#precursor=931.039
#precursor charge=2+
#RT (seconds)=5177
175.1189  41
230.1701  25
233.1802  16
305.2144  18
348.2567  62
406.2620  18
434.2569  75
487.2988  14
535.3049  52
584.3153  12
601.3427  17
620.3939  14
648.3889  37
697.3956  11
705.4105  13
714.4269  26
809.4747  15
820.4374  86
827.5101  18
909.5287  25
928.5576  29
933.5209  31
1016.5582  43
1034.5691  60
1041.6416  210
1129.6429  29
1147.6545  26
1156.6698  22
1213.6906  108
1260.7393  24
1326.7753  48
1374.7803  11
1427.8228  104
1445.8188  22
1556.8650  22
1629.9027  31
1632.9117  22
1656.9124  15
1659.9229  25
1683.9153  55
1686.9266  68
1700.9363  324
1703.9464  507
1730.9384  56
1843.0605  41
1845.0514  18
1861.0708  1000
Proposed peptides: {"(tmtpro)-ETIGDLTILNAQLR": "99%"}
Mods: a TMTpro tag on the N-terminus
Theoretical neutral mass: 1860.0641 Da
Intensity explained: 63%
Backbone bonds with an ion: 12 of 13
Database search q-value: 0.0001
From protein: Contactin-2 (Cntn2, G3V758)
Protein positions: 569-582
Observed mass: 1860.063 Da
Stretches of unproven order: Q12-L13
Identified fragments: 175.1189 is y1, 487.2988 is y4, 601.3427 is y5, 714.4269 is y6, 827.5101 is y7, 928.5576 is y8, 1041.6416 is y9, 1156.6698 is y10, 1213.6906 is y11, 1326.7753 is y12, 1427.8228 is y13, 434.2569 is b1, 535.3049 is b2, 648.3889 is b3, 705.4105 is b4, 820.4374 is b5, 933.5209 is b6, 1034.5691 is b7, 1147.6545 is b8, 1260.7393 is b9, 1374.7803 is b10, 1445.8188 is b11, 584.3153 is y5-NH3, 697.3956 is y6-NH3, 1016.5582 is b7-H2O, 1129.6429 is b8-H2O, 406.2620 is a1, 620.3939 is a3, 1861.0708 is prec, 305.2144 is whole tag

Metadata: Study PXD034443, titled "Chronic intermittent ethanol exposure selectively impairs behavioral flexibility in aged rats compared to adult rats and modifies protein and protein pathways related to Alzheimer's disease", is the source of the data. Sample: Rattus norvegicus. Experimental condition: material: hippocampus; time: aged (70 weeks old at start); tmt mix: ethanol gavage and water gavage rats; fraction: 3. For digestion, trypsin was used. Data were collected on Q Exactive HF.